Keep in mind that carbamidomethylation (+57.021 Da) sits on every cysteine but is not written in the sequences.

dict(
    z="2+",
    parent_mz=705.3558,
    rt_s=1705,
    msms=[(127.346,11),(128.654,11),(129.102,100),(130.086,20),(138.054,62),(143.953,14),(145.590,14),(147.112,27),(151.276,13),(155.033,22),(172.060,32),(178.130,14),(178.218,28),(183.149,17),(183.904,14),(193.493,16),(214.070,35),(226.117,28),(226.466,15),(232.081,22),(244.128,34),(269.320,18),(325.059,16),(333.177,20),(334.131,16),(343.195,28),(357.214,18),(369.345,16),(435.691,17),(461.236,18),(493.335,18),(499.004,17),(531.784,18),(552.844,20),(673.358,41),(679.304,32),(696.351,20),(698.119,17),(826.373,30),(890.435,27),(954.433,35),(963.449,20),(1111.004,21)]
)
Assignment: KDLVQFAM[Oxidation]QGEK
Match probability: 0.99
Lower-ranked matches: -
Monoisotopic mass: 1408.7021 Da; Error: -3.5 ppm; Backbone bonds with an ion: 8 of 11; Protein match: Homoserine kinase (thrB, A5FGQ8); Location: 118-129; Observed mass: 1408.697 Da; Order taken from the database: K1-D2, A7-M8, G10-E11
Labelled peaks: 129.102 [y1-H2O], 130.086 [y1-NH3], 147.112 [y1], 226.117 [b2-H2O], 244.128 [b2], 333.177 [y3], 357.214 [b3], 461.236 [y4], 673.358 [parent-CH4SO 2+], 679.304 [y6], 696.351 [parent-H2O 2+], 826.373 [y7], 890.435 [y8-CH4SO], 954.433 [y8]

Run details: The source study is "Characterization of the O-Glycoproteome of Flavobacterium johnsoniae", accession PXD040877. Species sampled: Flavobacterium johnsoniae UW101. Sample details: strain: UW101; extract: SDS-PAGE gel bands, trypsin digest. Digestion of the proteins employed trypsin. MS/MS acquired on Orbitrap Fusion Lumos.